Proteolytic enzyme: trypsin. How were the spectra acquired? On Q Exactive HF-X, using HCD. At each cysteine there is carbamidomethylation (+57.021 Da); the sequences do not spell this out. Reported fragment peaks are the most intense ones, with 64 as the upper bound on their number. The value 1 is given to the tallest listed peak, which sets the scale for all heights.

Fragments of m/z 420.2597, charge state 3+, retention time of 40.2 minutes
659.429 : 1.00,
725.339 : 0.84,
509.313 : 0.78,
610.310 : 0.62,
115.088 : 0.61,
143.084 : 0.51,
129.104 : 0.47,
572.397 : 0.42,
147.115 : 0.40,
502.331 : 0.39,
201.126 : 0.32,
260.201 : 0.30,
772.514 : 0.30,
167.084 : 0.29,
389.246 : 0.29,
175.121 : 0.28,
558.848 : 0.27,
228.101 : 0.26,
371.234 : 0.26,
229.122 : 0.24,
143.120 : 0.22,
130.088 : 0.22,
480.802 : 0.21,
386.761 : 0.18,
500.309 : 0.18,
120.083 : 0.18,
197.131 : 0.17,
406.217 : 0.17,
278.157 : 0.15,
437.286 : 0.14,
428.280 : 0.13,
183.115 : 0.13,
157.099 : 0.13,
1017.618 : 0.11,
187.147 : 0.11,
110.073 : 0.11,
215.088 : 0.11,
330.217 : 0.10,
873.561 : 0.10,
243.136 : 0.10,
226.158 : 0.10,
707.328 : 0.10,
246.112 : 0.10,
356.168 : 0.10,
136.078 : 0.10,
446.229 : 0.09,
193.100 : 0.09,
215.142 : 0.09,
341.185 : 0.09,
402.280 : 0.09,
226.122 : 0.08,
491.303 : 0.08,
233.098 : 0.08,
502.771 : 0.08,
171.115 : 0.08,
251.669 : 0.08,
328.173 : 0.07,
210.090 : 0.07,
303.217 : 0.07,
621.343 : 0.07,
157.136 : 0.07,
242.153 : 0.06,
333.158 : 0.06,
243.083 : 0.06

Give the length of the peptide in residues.
It contains 13 residues.

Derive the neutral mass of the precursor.
1257.757 Da [(m/z − 1.00728) × 3].

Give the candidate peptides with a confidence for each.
{"AAVGSTLSGIVKR": "high, 99%"}

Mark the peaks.
115.088 [a(2)]; 129.104 [internal-VG-CO]; 143.084 [b(2)]; 143.120 [internal-AV-CO]; 157.099 [internal-VG]; 171.115 [internal-AV]; 175.121 [y(1)]; 183.115 [internal-LS-H2O]; 187.147 [internal-TL-CO]; 197.131 [internal-TL-H2O]; 201.126 [internal-LS]; 215.142 [internal-TL]; 228.101 [internal-GST-H2O]; 242.153 [b(3)]; 246.112 [internal-GST]; 303.217 [y(2)]; 330.217 [y(6)++]; 371.234 [internal-LSGI]; 386.761 [y(7)++]; 428.280 [y(8)-H2O++]; 437.286 [y(8)++]; 480.802 [y(9)++]; 500.309 [y(10)-H2O++]; 509.313 [y(10)++]; 558.848 [y(11)++]; 572.397 [y(5)]; 659.429 [y(6)]; 772.514 [y(7)]; 873.561 [y(8)]; 1017.618 [y(10)]

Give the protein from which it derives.
30S ribosomal protein S1 (rpsA, A0AAW9K3U8, Carnobacterium maltaromaticum), residues 283 to 295.